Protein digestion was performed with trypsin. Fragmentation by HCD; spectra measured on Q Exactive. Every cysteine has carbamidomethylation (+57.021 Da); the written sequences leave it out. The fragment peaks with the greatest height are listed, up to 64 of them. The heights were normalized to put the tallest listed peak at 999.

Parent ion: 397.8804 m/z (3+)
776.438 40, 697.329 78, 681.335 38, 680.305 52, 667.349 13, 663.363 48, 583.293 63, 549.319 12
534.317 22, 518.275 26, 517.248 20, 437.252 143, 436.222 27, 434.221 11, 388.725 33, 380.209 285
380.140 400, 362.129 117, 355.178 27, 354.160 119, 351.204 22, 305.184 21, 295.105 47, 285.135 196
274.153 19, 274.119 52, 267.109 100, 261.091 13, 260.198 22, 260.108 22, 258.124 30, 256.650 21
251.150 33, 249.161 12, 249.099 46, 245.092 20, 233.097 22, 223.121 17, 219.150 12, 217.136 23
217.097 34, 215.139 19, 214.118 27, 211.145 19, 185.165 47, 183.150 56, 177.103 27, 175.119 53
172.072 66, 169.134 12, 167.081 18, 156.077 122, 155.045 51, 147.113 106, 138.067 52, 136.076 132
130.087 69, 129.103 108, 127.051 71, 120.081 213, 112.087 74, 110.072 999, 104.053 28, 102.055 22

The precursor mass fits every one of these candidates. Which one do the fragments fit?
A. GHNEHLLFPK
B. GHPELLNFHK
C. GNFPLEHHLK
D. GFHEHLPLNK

GNFPLEHHLK, listed as C.

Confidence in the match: 99%
Fragment annotation: 110.072: Imm-H, 380.209: y6-NH3++, 120.081: Imm-F, 437.252: y7++, 129.103: y1-H2O, 147.113: y1, 267.109: int. EH, 130.087: y1-NH3, 172.072: b2, 183.150: int. PL-CO, 155.045: b2-NH3, 663.363: y5, 249.099: int. EH-H2O, 776.438: y6, 251.150: int. HL, 388.725: y6++, 260.198: y2, 534.317: y4, 102.055: Imm-E, 211.145: int. PL